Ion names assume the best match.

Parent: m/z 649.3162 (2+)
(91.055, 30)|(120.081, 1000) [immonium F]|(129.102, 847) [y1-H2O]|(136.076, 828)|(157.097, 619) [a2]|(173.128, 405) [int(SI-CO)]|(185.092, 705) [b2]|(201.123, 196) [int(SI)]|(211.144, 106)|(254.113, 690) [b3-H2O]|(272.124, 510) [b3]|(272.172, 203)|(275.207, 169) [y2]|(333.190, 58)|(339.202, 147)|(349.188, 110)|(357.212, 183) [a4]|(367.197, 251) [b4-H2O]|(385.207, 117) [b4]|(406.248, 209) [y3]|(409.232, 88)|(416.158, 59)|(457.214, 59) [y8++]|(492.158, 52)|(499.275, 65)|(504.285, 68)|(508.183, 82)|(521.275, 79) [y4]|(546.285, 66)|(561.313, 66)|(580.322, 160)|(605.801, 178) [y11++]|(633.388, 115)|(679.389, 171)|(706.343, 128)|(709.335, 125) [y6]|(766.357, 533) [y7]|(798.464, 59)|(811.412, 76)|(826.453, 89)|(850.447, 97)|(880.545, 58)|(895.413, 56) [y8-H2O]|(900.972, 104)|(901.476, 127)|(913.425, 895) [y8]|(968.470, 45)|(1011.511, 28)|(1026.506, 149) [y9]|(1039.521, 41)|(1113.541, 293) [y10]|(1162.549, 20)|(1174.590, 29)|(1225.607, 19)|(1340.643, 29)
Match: SPSIFGGMDMKK
Reliability: 0.99
Mods: none | Elemental formula: C56H92N14O17S2 | Calculated monoisotopic mass: 1296.6206 Da | Cleavages seen: 9 of 11 | Protein's organism: Mus musculus | Neutral mass: 1296.618 Da | Order not fixed by the main ion series: G7-M8

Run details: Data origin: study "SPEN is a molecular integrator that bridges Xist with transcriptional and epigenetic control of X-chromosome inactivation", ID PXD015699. The sample was taken from Mus musculus. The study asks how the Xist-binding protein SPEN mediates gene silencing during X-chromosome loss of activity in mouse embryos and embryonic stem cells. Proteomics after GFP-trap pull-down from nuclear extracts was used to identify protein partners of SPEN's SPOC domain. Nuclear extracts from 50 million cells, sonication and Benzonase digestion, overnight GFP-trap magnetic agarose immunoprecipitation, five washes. Digestion was done with trypsin. Peptides were fragmented with HCD and the spectra were recorded on Q Exactive HF-X.